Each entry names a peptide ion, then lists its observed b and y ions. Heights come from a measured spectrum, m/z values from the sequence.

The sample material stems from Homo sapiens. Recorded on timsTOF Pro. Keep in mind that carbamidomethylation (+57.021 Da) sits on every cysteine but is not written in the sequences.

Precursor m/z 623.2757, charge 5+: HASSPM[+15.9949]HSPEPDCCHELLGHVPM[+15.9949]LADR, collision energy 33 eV
209.1033	36	b2
290.1459	31	y2
296.1353	22	b3
314.1314	16	b6++
359.6812	78	y6++
361.1830	51	y3
382.6609	61	b7++
383.1674	77	b4
409.2155	26	y7++
426.1769	51	b8++
474.2671	83	y4
480.2201	15	b5
506.2556	37	y9++
539.2245	41	b10++
619.3397	21	y11++
621.3025	28	y5
627.2555	79	b6
645.2644	31	b12++
683.8610	26	y12++
718.3552	100	y6
725.2797	4	b13++
752.3904	21	y13++
764.3145	5	b7
805.2950	10	b14++
817.4236	24	y7
851.3464	22	b8
873.8245	33	b15++
912.4211	4	y15++
938.3458	30	b16++
969.9346	16	y16++
994.8878	18	b17++
1011.5040	6	y9
1018.4610	10	y17++
1051.4298	19	b18++
1082.9823	35	y18++
1124.5881	18	y10
1175.0247	26	y20++

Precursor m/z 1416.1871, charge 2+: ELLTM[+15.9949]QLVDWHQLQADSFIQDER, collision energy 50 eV
304.1616	96	y2
660.3311	21	y5
894.4316	100	y7
944.5121	83	b8
1059.5391	66	b9
1510.7358	89	b12

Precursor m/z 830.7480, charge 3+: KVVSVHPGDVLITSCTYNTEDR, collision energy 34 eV
290.1459	22	y2
327.2391	30	b3
374.2292	35	b7++
399.1748	19	y6++
402.7400	37	b8++
419.1885	28	y3
449.6987	32	y7++
460.2534	33	b9++
509.7876	29	b10++
513.3395	31	b5
520.2361	26	y4
529.7140	48	y8++
566.3297	100	b11++
573.2300	17	y9++
622.8717	70	b12++
623.7538	42	y10++
634.2791	36	y5
650.3984	22	b6
673.3956	33	b13++
680.2959	24	y11++
716.9116	24	b14++
736.8380	35	y12++
796.9269	17	b15++
797.3424	3	y6
847.4507	16	b16++
898.3901	37	y7
919.4996	4	b9
920.9227	23	y16++
928.9824	20	b17++
986.0038	18	b18++
1018.5680	18	b10
1036.5277	10	b19++
1058.4208	24	y8
1082.5024	18	y19++
1101.0490	25	b20++
1131.6521	23	b11
1132.0366	27	y20++
1145.4528	29	y9
1181.5708	19	y21++
1244.7361	7	b12
1246.5005	20	y10
1345.7838	9	b13
1359.5845	4	y11
1472.6686	7	y12

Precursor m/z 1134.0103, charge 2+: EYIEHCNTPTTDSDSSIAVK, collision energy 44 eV
672.2988	100	b5
806.4254	18	y8
921.4524	19	y9
1047.4200	57	b8
1220.6005	40	y12
1321.6482	60	y13
1461.5951	38	b12

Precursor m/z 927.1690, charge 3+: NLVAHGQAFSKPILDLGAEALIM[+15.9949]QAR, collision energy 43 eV
513.2618	72	b10++
521.2501	61	y4
592.3202	54	b6
634.3341	86	y5
747.4182	53	y6
791.4159	19	b8
813.9478	50	y15++
852.9752	93	b16++
881.4860	83	b17++
917.0045	43	b18++
938.4843	71	b9
947.4979	79	y8
981.5258	33	b19++
1018.5350	35	y9
1025.5164	71	b10
1130.1284	65	b22++
1191.6335	100	y22++
1303.6675	33	y12